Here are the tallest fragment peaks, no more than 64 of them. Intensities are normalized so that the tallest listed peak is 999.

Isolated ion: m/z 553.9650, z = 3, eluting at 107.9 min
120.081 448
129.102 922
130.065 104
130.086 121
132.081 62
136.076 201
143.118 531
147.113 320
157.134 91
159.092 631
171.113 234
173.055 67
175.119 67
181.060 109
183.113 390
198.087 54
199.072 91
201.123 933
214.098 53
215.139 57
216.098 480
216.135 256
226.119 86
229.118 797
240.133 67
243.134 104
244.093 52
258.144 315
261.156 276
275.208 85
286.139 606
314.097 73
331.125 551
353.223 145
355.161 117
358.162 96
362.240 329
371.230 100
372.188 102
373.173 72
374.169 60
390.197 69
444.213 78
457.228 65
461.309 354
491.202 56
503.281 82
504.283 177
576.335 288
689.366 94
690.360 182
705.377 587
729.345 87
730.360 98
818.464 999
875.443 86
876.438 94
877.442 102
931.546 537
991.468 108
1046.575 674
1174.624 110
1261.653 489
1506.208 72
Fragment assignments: y1 +K 147.11, y2 +K 275.21, y3 +S 362.24, y4 +V 461.31, y5 +D 576.34, y6 +E 705.38, y7 +L 818.46, y8 +I 931.55, y9 +D 1046.58, y10 +Q 1174.62, y11 +S 1261.65, b2 +ID 229.12, b3 +G 286.14, b7 729.35, y1-H2O 129.10, y1-NH3 130.09, a2 201.12, a3 258.14, int GI-CO 143.12, int GI 171.11, int DG 173.06, int SQ-H2O 198.09, int LE-CO 215.14, int SQ 216.10, int SK 216.14, int LE 243.13, int QD 244.09, int SQD 331.13, int LED 358.16, int DGIS 373.17, int LEDV 457.23
Peptide: IDGISQDILEDVSKK
ID confidence: near certain
Monoisotopic mass: 1658.8727 Da | Error: +0.3 ppm | Share of listed intensity explained: 71% | Cleavages seen: 13 of 14 | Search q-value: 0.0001

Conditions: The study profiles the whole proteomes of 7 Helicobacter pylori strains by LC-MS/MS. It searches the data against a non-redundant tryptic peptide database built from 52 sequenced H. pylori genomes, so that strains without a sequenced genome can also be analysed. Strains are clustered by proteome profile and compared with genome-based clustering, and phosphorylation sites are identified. The sample: organism: Helicobacter pylori. Digestion was done with trypsin.